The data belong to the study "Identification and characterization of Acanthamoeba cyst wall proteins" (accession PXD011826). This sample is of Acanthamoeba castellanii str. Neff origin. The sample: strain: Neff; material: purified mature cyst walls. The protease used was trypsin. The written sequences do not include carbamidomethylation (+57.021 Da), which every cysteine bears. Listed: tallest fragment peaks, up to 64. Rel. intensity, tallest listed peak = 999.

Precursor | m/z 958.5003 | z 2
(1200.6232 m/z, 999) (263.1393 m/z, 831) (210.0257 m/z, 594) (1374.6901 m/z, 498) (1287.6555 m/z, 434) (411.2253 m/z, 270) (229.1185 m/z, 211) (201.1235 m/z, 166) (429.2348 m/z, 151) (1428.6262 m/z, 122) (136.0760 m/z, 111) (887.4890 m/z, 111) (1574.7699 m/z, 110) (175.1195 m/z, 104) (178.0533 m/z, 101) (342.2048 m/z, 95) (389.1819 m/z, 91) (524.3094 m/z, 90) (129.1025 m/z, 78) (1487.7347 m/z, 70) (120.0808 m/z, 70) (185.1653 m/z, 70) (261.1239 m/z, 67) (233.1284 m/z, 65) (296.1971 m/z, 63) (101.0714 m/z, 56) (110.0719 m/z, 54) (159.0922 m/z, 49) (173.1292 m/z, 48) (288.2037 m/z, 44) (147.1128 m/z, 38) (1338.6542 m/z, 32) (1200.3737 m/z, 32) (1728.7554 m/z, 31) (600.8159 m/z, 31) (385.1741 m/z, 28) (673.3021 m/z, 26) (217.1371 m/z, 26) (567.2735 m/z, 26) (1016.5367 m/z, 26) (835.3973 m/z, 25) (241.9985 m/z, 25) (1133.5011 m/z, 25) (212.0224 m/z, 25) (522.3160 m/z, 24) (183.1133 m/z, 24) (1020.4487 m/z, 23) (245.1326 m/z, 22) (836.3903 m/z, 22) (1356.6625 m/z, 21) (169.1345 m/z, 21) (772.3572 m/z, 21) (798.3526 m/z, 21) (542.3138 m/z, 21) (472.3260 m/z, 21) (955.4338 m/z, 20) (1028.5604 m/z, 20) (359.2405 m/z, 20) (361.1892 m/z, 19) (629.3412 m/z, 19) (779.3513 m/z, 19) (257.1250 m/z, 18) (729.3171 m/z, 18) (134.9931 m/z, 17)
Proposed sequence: DILSLSSPSEGTQELALR (confident)
Modified residues: none
Theoretical neutral mass: 1914.9898 Da
Share of listed intensity explained: 50%
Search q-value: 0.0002
From protein: Vacuolar protein 8 (ACA1_275830, L8GQE7)
Location: 203-220
Protein's organism: Acanthamoeba castellanii
Order not fixed by the main ion series: D1-I2, P8-S9, G11-E14
Peaks accounted for:
m/z 101.0714: Q immonium
m/z 175.1195: y1
m/z 201.1235: a2
m/z 229.1185: b2
m/z 288.2037: y2
m/z 342.2048: b3
m/z 359.2405: y3
m/z 411.2253: b4-H2O
m/z 429.2348: b4
m/z 472.3260: y4
m/z 524.3094: b5-H2O
m/z 542.3138: b5
m/z 600.8159: y11^2+
m/z 887.4890: y8
m/z 1016.5367: y9
m/z 1200.6232: y11
m/z 1287.6555: y12
m/z 1374.6901: y13